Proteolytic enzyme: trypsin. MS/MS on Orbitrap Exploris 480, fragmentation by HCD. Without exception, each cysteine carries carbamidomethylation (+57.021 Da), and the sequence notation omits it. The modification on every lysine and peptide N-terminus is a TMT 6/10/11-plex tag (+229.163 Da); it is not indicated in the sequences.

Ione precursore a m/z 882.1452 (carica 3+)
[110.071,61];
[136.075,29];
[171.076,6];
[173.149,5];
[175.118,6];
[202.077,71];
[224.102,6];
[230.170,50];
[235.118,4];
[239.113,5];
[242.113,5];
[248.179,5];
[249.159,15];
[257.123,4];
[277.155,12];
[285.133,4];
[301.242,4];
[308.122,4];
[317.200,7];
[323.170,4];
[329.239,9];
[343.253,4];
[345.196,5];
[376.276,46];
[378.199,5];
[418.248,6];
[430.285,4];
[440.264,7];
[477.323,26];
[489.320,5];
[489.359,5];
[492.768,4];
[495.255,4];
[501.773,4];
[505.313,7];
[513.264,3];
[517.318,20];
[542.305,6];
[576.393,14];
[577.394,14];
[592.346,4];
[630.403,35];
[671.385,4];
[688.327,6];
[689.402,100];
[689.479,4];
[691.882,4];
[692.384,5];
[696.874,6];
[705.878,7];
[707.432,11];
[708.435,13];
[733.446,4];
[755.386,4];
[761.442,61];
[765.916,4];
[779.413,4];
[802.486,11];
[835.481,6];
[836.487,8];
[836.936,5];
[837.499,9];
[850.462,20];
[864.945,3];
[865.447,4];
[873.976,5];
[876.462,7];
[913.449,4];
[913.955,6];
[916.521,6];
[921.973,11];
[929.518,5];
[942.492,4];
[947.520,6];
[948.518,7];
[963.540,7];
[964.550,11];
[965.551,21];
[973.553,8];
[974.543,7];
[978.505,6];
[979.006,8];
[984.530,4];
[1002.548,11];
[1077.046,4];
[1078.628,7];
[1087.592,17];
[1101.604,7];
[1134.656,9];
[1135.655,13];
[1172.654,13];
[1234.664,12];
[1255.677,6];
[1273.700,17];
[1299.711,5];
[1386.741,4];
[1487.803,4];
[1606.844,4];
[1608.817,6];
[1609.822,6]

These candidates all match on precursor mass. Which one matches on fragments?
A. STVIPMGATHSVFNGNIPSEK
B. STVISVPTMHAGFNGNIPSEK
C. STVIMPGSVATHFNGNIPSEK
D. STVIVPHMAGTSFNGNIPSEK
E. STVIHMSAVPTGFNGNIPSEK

Answer: C
Matched b and y ions by option: 19 for A, 18 for B, 25 for C, 18 for D and 20 for E.

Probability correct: 0.99
Marked peaks: 689.402 = y4, 110.071 = immonium H, 761.442 = b5, 230.170 = intact tag, 376.276 = y1, 630.403 = b4, 517.318 = b3, 1087.592 = y8, 1273.700 = b11, 1172.654 = b10, 1234.664 = y9, 1002.548 = b8, 921.973 = b16(2+), 802.486 = y5, 973.553 = y7, 979.006 = b17(2+) iso1, 705.878 = b12(2+), 876.462 = precursor-NH3(3+), 505.313 = y2, 1101.604 = b9, 317.200 = b1, 913.955 = b16-NH3(2+) iso1, 696.874 = b12-H2O(2+), 418.248 = b2, 1255.677 = b11-H2O, 916.521 = y6, 224.102 = int(PGS-H2O), 978.505 = b17(2+), 239.113 = int(TH), 489.320 = a3, 242.113 = int(PGS), 592.346 = y3, 779.413 = b13(2+), 671.385 = y4-H2O, 865.447 = y14(2+), 913.449 = b16-NH3(2+), 942.492 = y16(2+), 733.446 = a5, 984.530 = b8-H2O, 285.133 = int(HF), 864.945 = b15(2+), 513.264 = int(PGSVAT)